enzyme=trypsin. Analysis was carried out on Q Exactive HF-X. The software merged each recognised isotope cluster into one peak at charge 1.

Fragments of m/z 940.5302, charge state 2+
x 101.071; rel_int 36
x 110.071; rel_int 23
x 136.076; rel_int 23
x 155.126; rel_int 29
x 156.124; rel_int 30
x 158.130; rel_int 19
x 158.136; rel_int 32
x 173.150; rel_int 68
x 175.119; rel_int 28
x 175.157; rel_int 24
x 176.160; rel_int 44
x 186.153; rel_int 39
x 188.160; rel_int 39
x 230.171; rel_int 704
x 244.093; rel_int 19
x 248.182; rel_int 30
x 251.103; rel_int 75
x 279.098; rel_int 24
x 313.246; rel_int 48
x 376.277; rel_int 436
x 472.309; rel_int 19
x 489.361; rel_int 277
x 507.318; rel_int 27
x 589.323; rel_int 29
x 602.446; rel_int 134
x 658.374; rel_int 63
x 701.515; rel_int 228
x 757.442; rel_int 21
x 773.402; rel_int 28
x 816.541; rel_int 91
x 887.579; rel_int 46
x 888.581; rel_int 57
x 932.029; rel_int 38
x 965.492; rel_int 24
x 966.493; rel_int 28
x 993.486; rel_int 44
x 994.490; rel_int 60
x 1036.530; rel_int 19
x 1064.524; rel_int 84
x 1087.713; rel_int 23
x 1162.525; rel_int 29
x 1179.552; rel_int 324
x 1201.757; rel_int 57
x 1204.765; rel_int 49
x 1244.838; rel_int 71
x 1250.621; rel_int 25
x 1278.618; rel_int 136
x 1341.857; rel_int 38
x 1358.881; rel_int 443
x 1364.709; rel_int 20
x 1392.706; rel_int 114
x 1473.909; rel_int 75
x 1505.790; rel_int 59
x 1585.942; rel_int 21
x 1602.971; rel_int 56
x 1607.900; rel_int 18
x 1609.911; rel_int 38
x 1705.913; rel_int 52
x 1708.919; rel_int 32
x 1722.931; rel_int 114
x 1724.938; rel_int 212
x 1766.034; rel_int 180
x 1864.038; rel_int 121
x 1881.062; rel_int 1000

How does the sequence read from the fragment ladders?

The precursor m/z of 940.5302 at charge 2+ translates to a neutral mass of 1879.046 Da.

Reading the y ions from the C-terminus, with water plus a proton (19.018) as the start:
y1 376.277: +357.259 = K(+229.16)
y2 489.361: +113.084 = L/I
y3 602.446: +113.085 = L/I
y4 701.515: +99.069 = V
y5 816.541: +115.026 = D
y6 887.579: +71.038 = A
y7 1244.838: +357.259 = K(+229.16)
y8 1358.881: +114.043 = N
y9 1473.909: +115.028 = D
Subtract the last y ion from the whole peptide (MH+): 406.14 = a gap, left open

b series, N-terminal residue first, counted from a proton (1.007):
b2 279.098: +278.091 = a gap (could be D + Y, or F + M, or M + M(+15.99), in either order)
b 993.486: +714.388 = a gap, left open
b 1064.524: +71.038 = A
b 1179.552: +115.028 = D
b 1278.618: +99.066 = V
(MH+ - H2O) less the final b ion: 583.42 = a gap, left open

Given the precursor mass, the b ion at 279.098 and the y ion at 1473.909 break bonds that are 128.05 apart: Q

Sequence with mass gaps: <gap 278.091>QDNK(tmt)ADVLLK(tmt). L = Leu or Ile.

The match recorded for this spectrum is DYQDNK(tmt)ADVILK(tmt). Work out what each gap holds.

Gap 278.091 -> DY (278.090)
The peptide's calculated mass is 1879.046 Da.

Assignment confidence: 0.99
Ion assignments:
101.071 → imm. Q
136.076 → imm. Y
230.171 → tag ion
244.093 → int(QD)
251.103 → a2+
279.098 → b2+
376.277 → y1+
472.309 → int(NK(tmt))
489.361 → y2+
602.446 → y3+
658.374 → int(DNK(tmt)A)
701.515 → y4+
816.541 → y5+
887.579 → y6+
965.492 → a6+
966.493 → a6+ isotope
993.486 → b6+
1036.530 → a7+
1064.524 → b7+
1162.525 → b8-NH3+
1179.552 → b8+
1244.838 → y7+
1250.621 → a9+
1278.618 → b9+
1341.857 → y8-NH3+
1358.881 → y8+
1473.909 → y9+